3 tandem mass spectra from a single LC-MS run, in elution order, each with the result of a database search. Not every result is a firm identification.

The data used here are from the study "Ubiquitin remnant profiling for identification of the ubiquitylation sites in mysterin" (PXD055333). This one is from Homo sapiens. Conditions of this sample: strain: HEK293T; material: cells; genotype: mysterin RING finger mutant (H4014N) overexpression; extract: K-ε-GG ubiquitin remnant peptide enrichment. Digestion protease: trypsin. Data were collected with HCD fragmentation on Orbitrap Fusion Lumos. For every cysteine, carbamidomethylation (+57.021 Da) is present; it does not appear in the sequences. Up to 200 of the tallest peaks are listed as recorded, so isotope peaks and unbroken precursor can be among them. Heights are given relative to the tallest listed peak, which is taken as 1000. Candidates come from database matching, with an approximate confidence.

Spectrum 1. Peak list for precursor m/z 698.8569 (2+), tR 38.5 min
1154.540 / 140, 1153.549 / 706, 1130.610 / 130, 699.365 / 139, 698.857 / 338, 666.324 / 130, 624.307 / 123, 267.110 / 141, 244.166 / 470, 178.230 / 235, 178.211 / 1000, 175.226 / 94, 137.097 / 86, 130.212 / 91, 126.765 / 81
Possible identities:
* HELDSK[GG]TIDPK, 60%
* anything else, 40%
Peak identities: 244.17 y_2, 1130.61 y_9, 267.11 b_2, 1153.55 b_9, 698.86 parent(2+), 699.37 parent(2+) iso1

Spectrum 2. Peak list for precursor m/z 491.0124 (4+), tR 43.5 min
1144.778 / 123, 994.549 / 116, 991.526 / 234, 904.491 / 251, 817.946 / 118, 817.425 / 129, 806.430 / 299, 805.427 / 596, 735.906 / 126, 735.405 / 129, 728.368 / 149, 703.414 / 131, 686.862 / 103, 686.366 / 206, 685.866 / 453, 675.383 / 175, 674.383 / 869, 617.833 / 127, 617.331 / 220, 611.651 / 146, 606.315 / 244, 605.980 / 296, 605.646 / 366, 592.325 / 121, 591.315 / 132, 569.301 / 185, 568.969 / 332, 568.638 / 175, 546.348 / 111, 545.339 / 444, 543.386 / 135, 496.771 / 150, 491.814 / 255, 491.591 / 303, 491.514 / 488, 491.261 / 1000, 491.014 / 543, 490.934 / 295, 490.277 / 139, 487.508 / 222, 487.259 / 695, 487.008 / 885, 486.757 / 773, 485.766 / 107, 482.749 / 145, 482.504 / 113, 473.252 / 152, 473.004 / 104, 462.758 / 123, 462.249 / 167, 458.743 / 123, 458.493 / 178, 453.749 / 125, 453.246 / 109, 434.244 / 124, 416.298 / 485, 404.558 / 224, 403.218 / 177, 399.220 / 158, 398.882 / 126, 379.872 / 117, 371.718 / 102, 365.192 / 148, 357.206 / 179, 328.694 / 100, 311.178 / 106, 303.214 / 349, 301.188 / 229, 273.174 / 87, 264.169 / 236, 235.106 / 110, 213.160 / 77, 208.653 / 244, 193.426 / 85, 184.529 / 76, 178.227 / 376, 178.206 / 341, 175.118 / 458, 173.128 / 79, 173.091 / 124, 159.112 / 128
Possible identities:
* KEAYVHK[GG]SVMEELKR, 99%
Chemical formula: C85H141N25O26S | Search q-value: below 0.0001 | Order not shown by the fragments: A3-Y4
Peak identities: 175.12 y_1, 303.21 y_2, 416.30 y_3, 208.65 y_3(2+), 545.34 y_4, 273.17 y_4(2+), 674.38 y_5, 805.43 y_6, 403.22 y_6(2+), 904.49 y_7, 991.53 y_8, 617.33 y_9(2+), 685.87 y_10(2+), 735.41 y_11(2+), 568.64 y_13(3+), 611.65 y_14(3+), 591.32 b_5, 728.37 b_6, 485.77 b_7(2+), 264.17 y_4-18(2+), 328.69 y_5-18(2+), 311.18 b_3-18, 301.19 a_3, 486.76 parent-17(4+), 491.01 parent(4+), 235.11 internal AY, 487.01 parent-17(4+) iso1, 487.26 parent-17(4+) iso2, 487.51 parent-17(4+) iso3, 491.26 parent(4+) iso1, 491.51 parent(4+) iso2, 568.97 y_13(3+) iso1, 569.30 y_13(3+) iso2, 617.83 y_9(2+) iso1, 675.38 y_5 iso1, 686.37 y_10(2+) iso1, 686.86 y_10(2+) iso2, 735.91 y_11(2+) iso1, 806.43 y_6 iso1

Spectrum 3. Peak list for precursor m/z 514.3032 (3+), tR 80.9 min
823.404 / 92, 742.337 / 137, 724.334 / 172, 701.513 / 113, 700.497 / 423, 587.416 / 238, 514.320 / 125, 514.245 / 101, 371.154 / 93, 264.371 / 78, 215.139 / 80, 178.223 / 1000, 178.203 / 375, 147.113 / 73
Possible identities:
* EK[GG]PGSEVLTLLLK, 90%
Chemical formula: C69H121N17O22 | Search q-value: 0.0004 | Order not shown by the fragments: E1-E6, T9-L12
Peak identities: 147.11 y_1, 587.42 y_5, 700.50 y_6, 742.34 b_6, 724.33 b_6-18, 823.40 b_7-18, 371.15 internal PGSE